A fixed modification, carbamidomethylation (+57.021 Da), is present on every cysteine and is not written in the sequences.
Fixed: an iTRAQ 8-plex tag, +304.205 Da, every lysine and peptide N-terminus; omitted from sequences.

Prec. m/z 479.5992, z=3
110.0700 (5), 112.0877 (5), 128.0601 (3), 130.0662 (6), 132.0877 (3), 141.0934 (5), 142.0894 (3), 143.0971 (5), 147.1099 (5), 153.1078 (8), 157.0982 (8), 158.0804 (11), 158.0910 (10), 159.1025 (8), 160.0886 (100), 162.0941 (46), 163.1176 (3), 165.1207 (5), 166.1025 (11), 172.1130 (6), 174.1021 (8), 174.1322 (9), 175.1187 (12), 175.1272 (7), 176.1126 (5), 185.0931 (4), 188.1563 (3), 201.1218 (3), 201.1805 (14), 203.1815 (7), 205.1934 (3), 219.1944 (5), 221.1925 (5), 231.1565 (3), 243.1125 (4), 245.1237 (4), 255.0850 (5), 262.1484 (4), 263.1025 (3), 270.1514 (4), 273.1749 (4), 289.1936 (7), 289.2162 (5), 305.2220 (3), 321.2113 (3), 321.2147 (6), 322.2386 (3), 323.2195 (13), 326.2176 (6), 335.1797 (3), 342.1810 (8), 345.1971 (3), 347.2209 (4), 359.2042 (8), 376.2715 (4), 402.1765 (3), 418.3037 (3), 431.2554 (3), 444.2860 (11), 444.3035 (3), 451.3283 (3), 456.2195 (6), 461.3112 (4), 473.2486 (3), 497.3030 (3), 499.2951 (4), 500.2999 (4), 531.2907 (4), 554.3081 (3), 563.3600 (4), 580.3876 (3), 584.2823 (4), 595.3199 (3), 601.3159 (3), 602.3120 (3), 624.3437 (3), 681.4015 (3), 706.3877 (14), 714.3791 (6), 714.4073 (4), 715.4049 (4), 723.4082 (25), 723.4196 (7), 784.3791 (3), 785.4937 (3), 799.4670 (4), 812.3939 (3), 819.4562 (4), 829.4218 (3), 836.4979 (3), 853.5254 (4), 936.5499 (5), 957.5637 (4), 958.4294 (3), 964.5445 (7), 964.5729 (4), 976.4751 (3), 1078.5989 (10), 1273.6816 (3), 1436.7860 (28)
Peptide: RFDLQNPSR - 0.99
Modified residues: only the fixed ones
Formula: C55[13C]7H101N20[15N]O18
Theoretical neutral mass: 1435.7839 Da
Mass error: -5.6 ppm
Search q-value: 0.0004
Order taken from the database: none
Peak identities:
175.1187	y1
262.1484	y2
359.2042	y3
473.2486	y4
601.3159	y5
714.3791	y6
829.4218	y7
976.4751	y8
461.3112	b1
231.1565	b1(2+)
723.4082	b3
836.4979	b4
964.5445	b5
1078.5989	b6
158.0910	y1-17
245.1237	y2-17
342.1810	y3-17
456.2195	y4-17
584.2823	y5-17
812.3939	y7-17
706.3877	b3-17
819.4562	b4-17
531.2907	b6-17(2+)
580.3876	a2
936.5499	a5
1436.7860	parent
112.0877	imm R-17

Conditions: The sample originates from Mus musculus. Sample details: material: cultured fibroblast cells; time: 24 h treatment; medium: DMEM with 10% fetal bovine serum; mixed in run: normal NIH-3T3 and Ras-transformed NIH-3T3 cells treated with vehicle (DMSO), geldanamycin, PU-H71 or pochoxime A. Digestion: trypsin. Acquisition instrument: TripleTOF 5600.